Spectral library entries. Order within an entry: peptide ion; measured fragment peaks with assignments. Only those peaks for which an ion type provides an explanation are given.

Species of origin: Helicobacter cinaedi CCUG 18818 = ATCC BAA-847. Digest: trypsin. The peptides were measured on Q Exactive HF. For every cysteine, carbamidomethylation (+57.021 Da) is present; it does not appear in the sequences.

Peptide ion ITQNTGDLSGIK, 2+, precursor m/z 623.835
101.071   19 <immonium Q>
129.102   100 <y1-H2O>
130.086   35 <y1-NH3>
147.113   43 <y1>
187.144   38 <a2>
197.127   11 <b2-H2O>
215.138   17 <b2>
230.114   22 <internal TQ>
317.220   11 <y3>
404.249   27 <y4>
507.766   19 <y10-H2O^2+>
517.336   19 <y5>
689.378   41 <y7>
790.435   39 <y8>
904.470   74 <y9>
1015.508   37 <y10-NH3>
1032.523   14 <y10>
1116.569   11 <y11-NH3>
1133.580   15 <y11>
Conf.: 99%

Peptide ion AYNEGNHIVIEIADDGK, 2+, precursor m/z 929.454
110.071   9 <immonium H>
129.102   38 <y1-H2O>
130.087   13 <y1-NH3>
136.076   19 <immonium Y>
147.113   24 <y1>
186.124   17 <y2-H2O>
204.134   100 <y2>
207.113   27 <a2>
226.082   8 <internal NE-H2O>
235.107   18 <b2>
243.135   10 <internal IE>
244.093   14 <internal NE>
251.150   7 <internal HI>
301.150   8 <y3-H2O>
309.130   8 <internal GNH>
319.161   73 <y3>
342.203   8 <internal VIE>
349.149   13 <b3>
416.175   9 <y4-H2O>
422.214   7 <y8-NH3^2+>
434.189   44 <y4>
487.214   10 <y5-H2O>
505.225   70 <y5>
618.307   41 <y6>
729.340   12 <y7-H2O>
746.373   10 <y14-H2O^2+>
747.352   42 <y7>
755.385   8 <y14^2+>
758.320   34 <a7>
769.289   12 <b7-NH3>
786.317   66 <b7>
812.409   15 <y15^2+>
860.436   46 <y8>
871.406   27 <a8>
882.378   17 <b8-NH3>
893.927   8 <y16^2+>
899.401   68 <b8>
920.941   26 <precursor-NH3^2+>
959.504   70 <y9>
981.450   13 <b9-NH3>
998.469   57 <b9>
1072.588   34 <y10>
1111.558   31 <b10>
1209.646   23 <y11>
1240.599   43 <b11>
1353.677   19 <b12>
1539.735   10 <b14>
Conf.: 99%